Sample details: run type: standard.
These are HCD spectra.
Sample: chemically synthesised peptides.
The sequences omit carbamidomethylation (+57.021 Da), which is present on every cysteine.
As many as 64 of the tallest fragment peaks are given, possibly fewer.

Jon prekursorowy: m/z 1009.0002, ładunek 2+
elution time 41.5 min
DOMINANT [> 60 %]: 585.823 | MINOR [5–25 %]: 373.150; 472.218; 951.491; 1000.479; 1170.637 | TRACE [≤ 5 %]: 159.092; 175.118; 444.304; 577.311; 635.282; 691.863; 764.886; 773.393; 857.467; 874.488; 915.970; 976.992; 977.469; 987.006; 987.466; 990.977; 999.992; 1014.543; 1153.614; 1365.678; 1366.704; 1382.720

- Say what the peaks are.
  * 175.118 = y1
* 444.304 = y3
* 874.488 = y7
* 1170.637 = y10
* 585.823 = y10^2
* 1382.720 = y12
* 691.863 = y12^2
* 773.393 = y13^2
* 915.970 = y15^2
* 951.491 = y16^2
* 373.150 = b3
* 472.218 = b4
* 635.282 = b5
* 857.467 = y7-17
* 1153.614 = y10-17
* 577.311 = y10-17^2
* 1365.678 = y12-17
* 764.886 = y13-17^2
* 999.992 = parent-18^2
* 1000.479 = parent-17^2
* 159.092 = immonium W

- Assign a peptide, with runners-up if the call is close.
  DAWVYPDPAQPGFERLR
Probability: 99%